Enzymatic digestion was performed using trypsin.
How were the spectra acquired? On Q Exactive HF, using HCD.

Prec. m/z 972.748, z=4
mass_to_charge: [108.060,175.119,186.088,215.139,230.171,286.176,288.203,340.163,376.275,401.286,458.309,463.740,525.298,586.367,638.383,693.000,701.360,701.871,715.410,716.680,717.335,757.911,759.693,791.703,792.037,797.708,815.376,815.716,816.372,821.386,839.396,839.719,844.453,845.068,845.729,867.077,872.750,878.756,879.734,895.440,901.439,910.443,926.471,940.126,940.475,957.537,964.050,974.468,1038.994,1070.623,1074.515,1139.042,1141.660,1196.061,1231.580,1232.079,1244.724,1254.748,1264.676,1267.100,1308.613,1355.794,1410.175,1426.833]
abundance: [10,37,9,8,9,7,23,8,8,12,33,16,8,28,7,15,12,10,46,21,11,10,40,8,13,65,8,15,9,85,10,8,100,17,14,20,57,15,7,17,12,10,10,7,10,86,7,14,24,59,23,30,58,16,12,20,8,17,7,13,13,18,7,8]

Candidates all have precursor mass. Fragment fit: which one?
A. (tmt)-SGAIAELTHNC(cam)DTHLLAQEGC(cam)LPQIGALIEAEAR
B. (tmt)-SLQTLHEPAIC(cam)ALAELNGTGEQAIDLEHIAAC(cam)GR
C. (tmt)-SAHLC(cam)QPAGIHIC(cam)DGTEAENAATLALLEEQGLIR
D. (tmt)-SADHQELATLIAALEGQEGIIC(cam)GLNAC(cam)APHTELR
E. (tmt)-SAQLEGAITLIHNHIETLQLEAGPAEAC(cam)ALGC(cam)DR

C, that is, (tmt)-SAHLC(cam)QPAGIHIC(cam)DGTEAENAATLALLEEQGLIR. Ion types: b and y; matched: 1 for A, 1 for B, 35 for C, 2 for D and 1 for E.

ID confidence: confident
Interpreted peaks: 175.119 = y1+ +R | 288.203 = y2+ +I | 401.286 = y3+ +L | 458.309 = y4+ +G | 586.367 = y5+ +Q | 715.410 = y6+ +E | 844.453 = y7+ +E | 957.537 = y8+ +L | 1070.623 = y9+ +L | 1141.660 = y10+ +A | 1254.748 = y11+ +L | 1355.794 = y12+ +T | 1426.833 = y13+ +A | 525.298 = b3+ +(tmt)-SAH | 638.383 = b4+ +L | 926.471 = b6+ +C(cam)Q | 463.740 = b6++ | 1264.676 = b10+ | 757.911 = b12++ +HI | 895.440 = b14++ +C(cam)D | 974.468 = b16++ +GT | 1038.994 = b17++ +E | 693.000 = b17+++ | 1074.515 = b18++ +A | 716.680 = b18+++ | 1139.042 = b19++ +E | 759.693 = b19+++ | 1196.061 = b20++ +N | 797.708 = b20+++ | 1231.580 = b21++ +A | 821.386 = b21+++ | 1267.100 = b22++ +A | 845.068 = b22+++ | 878.756 = b23+++ +T | 940.126 = b25+++ +LA | 1308.613 = b23-H2O++ | 186.088 = internal-NA | 215.139 = internal-TL | 286.176 = internal-ATL | 230.171 = tag ion | 1232.079 = b21++ isotope